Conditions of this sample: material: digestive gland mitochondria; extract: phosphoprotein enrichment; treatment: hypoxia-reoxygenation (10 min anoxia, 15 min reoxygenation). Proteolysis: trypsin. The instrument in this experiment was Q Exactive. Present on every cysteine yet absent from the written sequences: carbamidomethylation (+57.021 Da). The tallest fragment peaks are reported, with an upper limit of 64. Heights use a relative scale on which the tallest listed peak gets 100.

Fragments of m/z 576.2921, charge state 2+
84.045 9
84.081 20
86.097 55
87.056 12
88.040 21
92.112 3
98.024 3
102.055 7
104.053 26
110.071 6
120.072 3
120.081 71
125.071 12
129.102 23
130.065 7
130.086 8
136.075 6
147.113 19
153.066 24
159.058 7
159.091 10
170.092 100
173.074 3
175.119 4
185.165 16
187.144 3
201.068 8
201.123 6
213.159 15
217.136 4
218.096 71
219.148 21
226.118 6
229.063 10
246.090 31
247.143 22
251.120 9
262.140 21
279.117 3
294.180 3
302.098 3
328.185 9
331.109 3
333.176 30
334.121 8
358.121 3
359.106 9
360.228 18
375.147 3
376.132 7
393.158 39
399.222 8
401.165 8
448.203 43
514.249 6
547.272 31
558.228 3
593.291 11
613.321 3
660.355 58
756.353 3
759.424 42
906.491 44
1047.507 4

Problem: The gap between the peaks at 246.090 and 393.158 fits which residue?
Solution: Subtraction gives 147.068, which matches the residue mass of phenylalanine (F) (147.068).

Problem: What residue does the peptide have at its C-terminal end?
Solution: K, that is, lysine.

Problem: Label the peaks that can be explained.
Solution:
- 147.11: y(1) +K
- 262.14: y(2) +D
- 333.18: y(3) +A
- 448.20: y(4) +D
- 547.27: y(5) +V
- 660.36: y(6) +L
- 759.42: y(7) +V
- 906.49: y(8) +F
- 246.09: b(2) +NM
- 393.16: b(3) +F
- 129.10: y(1)-H2O
- 130.09: y(1)-NH3
- 229.06: b(2)-NH3
- 375.15: b(3)-H2O
- 376.13: b(3)-NH3
- 87.06: a(1)
- 218.10: a(2)
- 185.17: int. VL-CO
- 213.16: int. VL
- 219.15: int. FV-CO
- 247.14: int. FV
- 251.12: int. MF-CO
- 279.12: int. MF
- 302.10: int. DAD
- 328.19: int. LVD
- 360.23: int. FVL
- 399.22: int. LVDA
- 401.17: int. VDAD
- 84.08: imm. K-NH3
- 86.10: imm. L/I
- 88.04: imm. D
- 104.05: imm. M
- 120.08: imm. F

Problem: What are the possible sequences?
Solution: NMFVLVDADK
Conf.: 0.99
Runners-up: -

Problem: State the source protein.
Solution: DUOX (MEDL_49121, A0A8S3TS27), residues 348 to 357.

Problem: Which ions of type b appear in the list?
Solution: b2 and b3.

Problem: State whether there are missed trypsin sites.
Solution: Zero.